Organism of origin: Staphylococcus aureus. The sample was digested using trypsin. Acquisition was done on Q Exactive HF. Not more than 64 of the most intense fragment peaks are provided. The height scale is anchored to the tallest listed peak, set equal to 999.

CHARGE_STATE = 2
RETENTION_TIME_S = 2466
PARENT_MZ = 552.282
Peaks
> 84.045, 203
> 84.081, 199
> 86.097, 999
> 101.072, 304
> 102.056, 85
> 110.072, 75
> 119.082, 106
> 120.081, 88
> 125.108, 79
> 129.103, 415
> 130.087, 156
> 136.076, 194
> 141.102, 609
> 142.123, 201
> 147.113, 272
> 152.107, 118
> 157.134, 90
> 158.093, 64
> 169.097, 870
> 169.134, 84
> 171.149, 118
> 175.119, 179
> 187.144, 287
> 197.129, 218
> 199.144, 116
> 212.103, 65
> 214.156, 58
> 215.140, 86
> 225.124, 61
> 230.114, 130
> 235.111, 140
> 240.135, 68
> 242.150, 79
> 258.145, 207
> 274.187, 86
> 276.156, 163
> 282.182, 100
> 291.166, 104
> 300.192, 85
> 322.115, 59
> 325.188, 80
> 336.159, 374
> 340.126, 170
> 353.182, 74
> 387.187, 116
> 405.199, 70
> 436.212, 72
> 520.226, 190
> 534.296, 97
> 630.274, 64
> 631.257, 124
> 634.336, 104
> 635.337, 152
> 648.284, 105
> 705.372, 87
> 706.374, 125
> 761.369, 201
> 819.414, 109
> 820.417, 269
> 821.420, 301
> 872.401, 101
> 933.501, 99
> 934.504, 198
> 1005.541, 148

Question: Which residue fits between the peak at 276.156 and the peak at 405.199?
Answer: The difference is 129.043, which corresponds to glutamate (E), residue mass 129.043.

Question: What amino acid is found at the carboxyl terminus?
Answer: K = lysine.

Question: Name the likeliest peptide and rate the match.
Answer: LTQLQDEEK 99%

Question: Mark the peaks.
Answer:
- imm(E-H2O), 84.045
- imm(K-NH3), 84.081
- imm(L/I), 86.097
- imm(Q), 101.072
- imm(E), 102.056
- y(1)-H2O, 129.103
- y(1)-NH3, 130.087
- y(1), 147.113
- a(2), 187.144
- b(2)-H2O, 197.129
- b(2), 215.140
- y(2)-H2O, 258.145
- y(2), 276.156
- b(3)-H2O, 325.188
- y(3)-H2O, 387.187
- y(3), 405.199
- y(7)-H2O²⁺, 436.212
- y(4), 520.226
- y(5)-H2O, 630.274
- y(5)-NH3, 631.257
- y(5), 648.284
- y(6), 761.369
- y(7)-NH3, 872.401